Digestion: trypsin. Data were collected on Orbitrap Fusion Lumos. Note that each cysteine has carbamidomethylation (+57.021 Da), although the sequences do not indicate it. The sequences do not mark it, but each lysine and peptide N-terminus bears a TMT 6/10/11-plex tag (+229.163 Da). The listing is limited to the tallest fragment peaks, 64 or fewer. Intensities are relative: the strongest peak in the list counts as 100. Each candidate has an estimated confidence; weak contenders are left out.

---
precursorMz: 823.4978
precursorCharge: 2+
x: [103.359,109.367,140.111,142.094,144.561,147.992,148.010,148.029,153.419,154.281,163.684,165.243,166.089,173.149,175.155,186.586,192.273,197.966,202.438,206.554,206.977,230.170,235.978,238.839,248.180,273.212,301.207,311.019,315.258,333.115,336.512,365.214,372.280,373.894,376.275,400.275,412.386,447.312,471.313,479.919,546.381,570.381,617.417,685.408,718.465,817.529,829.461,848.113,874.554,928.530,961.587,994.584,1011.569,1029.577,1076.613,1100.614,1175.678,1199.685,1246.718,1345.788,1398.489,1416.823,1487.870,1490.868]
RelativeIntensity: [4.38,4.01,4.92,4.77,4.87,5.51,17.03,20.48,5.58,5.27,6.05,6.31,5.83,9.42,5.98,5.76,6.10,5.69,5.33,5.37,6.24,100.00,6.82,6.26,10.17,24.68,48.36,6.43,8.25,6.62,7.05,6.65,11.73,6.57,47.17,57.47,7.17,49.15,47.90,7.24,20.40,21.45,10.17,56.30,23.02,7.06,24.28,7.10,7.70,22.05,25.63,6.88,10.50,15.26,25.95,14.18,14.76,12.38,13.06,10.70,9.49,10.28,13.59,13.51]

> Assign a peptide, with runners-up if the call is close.
  AVAVDSGVTAVAK	0.99

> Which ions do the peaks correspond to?
mz,ion
230.170,cleaved tag
273.212,a1
301.207,b1
372.280,a2
376.275,y1
400.275,b2
447.312,y2
471.313,b3
546.381,y3
570.381,b4
617.417,y4
685.408,b5
718.465,y5
817.529,y6
829.461,b7
874.554,y7
928.530,b8
961.587,y8
1011.569,b9-H2O
1029.577,b9
1076.613,y9
1100.614,b10
1175.678,y10
1199.685,b11
1246.718,y11
1345.788,y12

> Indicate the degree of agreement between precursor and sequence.
-0.3 ppm, based on a calculated m/z of 823.4981.

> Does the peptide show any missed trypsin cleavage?
Missed sites: 0.

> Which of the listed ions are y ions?
y1, y2, y3, y4, y5, y6, y7, y8, y9, y10, y11 and y12.

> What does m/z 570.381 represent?
At m/z 570.381 the ion is b4, which denotes the first 4 residues (AVAV), charge 1+.